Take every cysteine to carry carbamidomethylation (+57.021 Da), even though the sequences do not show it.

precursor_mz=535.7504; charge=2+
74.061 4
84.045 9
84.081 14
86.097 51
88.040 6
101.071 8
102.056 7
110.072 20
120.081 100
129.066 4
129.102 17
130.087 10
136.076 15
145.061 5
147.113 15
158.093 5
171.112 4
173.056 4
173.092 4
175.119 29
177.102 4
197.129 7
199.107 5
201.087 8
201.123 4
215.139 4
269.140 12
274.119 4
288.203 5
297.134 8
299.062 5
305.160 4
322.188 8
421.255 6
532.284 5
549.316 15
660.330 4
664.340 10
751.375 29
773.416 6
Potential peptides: {"DGFSDQVFR": 0.99}
Mods: none; Elemental formula: C47H67N13O16; Mass error: +3.1 ppm; Explained intensity: 50%; Cleavages seen: 7 of 8; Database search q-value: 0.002; Taxon: Caenorhabditis elegans; Observed mass: 1069.486 Da; Termini: one end was not made by the enzyme
Peaks accounted for:
y1: 175.119
y2: 322.188
y3: 421.255
y4: 549.316
y5: 664.340
y6: 751.375
b2: 173.056
y1-NH3: 158.093
y2-NH3: 305.160
y4-NH3: 532.284
a1: 88.040
a2: 145.061
immonium Q-NH3: 84.045
immonium Q: 101.071
immonium F: 120.081

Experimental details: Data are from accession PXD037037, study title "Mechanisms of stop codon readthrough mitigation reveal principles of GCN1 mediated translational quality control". Organisms in this study: Caenorhabditis elegans and Homo sapiens. Digestion of the proteins employed trypsin. Acquired on Q Exactive HF with HCD.